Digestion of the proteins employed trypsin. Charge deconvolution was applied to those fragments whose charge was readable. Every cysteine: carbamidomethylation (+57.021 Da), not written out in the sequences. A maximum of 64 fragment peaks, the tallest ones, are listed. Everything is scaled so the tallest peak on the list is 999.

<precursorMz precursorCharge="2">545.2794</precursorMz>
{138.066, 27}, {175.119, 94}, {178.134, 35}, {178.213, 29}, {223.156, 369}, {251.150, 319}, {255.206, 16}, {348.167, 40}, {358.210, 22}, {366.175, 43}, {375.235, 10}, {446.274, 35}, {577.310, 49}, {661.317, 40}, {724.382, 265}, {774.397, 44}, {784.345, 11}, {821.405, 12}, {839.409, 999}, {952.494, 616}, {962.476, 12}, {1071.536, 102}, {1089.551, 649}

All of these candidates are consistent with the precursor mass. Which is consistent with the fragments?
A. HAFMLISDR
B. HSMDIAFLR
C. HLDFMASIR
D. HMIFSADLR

(C)

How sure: 99%
Peak assignments:
y1 175.12
a2 223.16
b2 251.15
b3-18 348.17
y3-17 358.21
b3 366.18
y3 375.24
y4 446.27
y5 577.31
y6 724.38
b7-18 784.35
y7-18 821.41
y7 839.41
y8 952.49
precursor 1089.55